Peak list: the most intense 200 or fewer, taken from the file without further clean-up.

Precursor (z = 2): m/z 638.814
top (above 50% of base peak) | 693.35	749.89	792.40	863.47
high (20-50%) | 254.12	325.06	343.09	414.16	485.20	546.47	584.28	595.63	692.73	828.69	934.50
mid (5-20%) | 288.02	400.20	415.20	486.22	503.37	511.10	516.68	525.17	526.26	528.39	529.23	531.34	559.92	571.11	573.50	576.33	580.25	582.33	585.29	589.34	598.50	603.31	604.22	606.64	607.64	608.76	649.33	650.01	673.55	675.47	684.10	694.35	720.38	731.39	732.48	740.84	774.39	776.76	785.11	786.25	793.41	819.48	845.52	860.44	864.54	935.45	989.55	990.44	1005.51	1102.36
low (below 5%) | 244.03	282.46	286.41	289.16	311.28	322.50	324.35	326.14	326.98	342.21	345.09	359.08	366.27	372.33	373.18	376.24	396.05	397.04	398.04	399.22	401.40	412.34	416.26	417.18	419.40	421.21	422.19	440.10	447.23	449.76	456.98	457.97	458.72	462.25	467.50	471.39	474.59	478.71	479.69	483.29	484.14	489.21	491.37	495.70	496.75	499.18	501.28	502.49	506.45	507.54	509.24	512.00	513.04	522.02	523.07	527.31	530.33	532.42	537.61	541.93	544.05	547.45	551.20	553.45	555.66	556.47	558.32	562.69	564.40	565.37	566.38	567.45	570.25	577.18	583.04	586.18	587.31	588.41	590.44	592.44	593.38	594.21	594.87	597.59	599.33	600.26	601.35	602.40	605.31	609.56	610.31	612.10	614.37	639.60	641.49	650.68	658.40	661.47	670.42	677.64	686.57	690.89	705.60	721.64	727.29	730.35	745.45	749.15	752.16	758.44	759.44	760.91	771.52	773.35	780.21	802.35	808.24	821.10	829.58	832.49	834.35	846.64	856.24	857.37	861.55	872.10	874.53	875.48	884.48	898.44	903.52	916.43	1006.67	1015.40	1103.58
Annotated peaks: 693.35 y5, 863.47 y7, 792.40 y6, 485.20 b6, 414.16 b5, 546.47 y4, 934.50 y8, 584.28 b7, 343.09 b4, 254.12 b3-H2O, 864.54 y7 13C, 731.39 b8, 529.23 y4-NH3, 989.55 b10, 793.41 y6 13C, 694.35 y5 13C, 935.45 y8 13C, 415.20 b5 13C, 486.22 b6 13C, 585.29 b7 13C, 990.44 b10 13C, 1005.51 y9, 860.44 b9, 732.48 b8 13C, 547.45 y4 13C, 530.33 y4-NH3 13C, 1006.67 y9 13C, 861.55 b9 13C
Top hit: (ac)-AASAAAVM(ox)EELR
Match confidence: confident, 99%
Not ruled out: none
Calculated mass: 1275.6129 Da
Cleavages seen: 8 of 11
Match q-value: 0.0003
Stretches of unproven order: A1-S3, L11-R12

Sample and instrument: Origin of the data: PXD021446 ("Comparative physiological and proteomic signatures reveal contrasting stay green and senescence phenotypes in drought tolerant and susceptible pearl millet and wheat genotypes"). The study covers Triticum aestivum and [Pennisetum] glaucum subsp. monodii. The sample: extract: total protein, SDS-PAGE pre-fractionated, in-gel tryptic digest. The protease used was trypsin. Tandem mass spectra were obtained on LTQ Orbitrap Elite by means of CID fragmentation. Expect fragment mass errors of up to 0.5 m/z.